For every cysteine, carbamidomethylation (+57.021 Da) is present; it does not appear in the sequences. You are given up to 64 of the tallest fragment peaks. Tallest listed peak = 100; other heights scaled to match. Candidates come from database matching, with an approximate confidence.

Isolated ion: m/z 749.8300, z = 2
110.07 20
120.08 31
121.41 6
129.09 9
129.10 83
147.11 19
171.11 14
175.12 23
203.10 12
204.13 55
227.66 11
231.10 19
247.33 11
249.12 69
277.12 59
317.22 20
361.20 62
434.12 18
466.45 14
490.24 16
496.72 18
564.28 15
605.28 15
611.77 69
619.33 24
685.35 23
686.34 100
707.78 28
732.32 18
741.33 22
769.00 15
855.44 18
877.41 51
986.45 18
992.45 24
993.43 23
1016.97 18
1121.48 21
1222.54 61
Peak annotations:
y1: 175.12
y2: 361.20
y3: 490.24
y4: 605.28
y7: 877.41
y8: 992.45
y8^2+: 496.72
y9: 1121.48
y10: 1222.54
y10^2+: 611.77
b2: 277.12
a2: 249.12
internal ET-CO: 203.10
internal ET: 231.10
Imm-F: 120.08
Sequence: FETEDGSKDEWR [90%]
Modified residues: none; Formula: C64H91N17O25; Theoretical neutral mass: 1497.6372 Da; Matched intensity: 48%; From protein: Spindlin-1 (SPIN1, Q9Y657); Protein positions: 141-152; Species: Homo sapiens; Measured neutral mass: 1497.645 Da

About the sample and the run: This sample is of Homo sapiens origin. Fragmented by HCD.